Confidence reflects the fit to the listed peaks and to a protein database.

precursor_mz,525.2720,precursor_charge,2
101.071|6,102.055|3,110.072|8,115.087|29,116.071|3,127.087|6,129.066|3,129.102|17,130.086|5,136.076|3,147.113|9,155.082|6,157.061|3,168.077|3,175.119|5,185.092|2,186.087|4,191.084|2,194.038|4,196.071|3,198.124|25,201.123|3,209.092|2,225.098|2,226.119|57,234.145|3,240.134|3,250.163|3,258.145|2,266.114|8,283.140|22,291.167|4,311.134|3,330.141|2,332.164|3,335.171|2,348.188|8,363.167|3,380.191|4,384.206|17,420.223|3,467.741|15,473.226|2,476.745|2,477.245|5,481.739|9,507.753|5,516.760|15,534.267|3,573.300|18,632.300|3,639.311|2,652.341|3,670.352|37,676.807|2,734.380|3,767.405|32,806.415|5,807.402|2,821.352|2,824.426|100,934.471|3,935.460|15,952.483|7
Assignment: PQGPPPQGGSK
Estimated probability: 0.99
Elemental formula: C45H72N14O15
Mass error: -0.7 ppm
Protein match: Basic salivary proline-rich protein 2 (PRB2, P02812)
Observed mass: 1048.529 Da
Order taken from the database: P6-Q7
Labelled peaks:
* 101.071 = imm. Q
* 127.087 = int GP-CO
* 129.102 = y1-H2O
* 130.086 = y1-NH3
* 147.113 = y1
* 155.082 = int GP
* 186.087 = int QG
* 198.124 = a2
* 209.092 = b2-NH3
* 226.119 = b2
* 234.145 = y2
* 266.114 = b3-NH3
* 283.140 = b3
* 291.167 = y3
* 330.141 = int QGGS
* 348.188 = y4
* 363.167 = b4-NH3
* 380.191 = b4
* 384.206 = y8 2+
* 420.223 = int PPPQ
* 467.741 = y10-H2O 2+
* 476.745 = y10 2+
* 477.245 = b5
* 516.760 = parent-NH3 2+
* 534.267 = int PPPQGG
* 573.300 = y6
* 652.341 = y7-H2O
* 670.352 = y7
* 767.405 = y8
* 806.415 = y9-H2O
* 807.402 = y9-NH3
* 824.426 = y9
* 934.471 = y10-H2O
* 935.460 = y10-NH3
* 952.483 = y10

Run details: In terms of species, the sample is from Homo sapiens. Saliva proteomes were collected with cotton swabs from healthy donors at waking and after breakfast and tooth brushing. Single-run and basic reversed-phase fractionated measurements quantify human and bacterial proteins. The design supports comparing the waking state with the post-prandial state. Recorded for this sample: material: saliva; clinical group: healthy; fraction: 7. Peptides were produced with trypsin as the protease. Fragmentation type: HCD.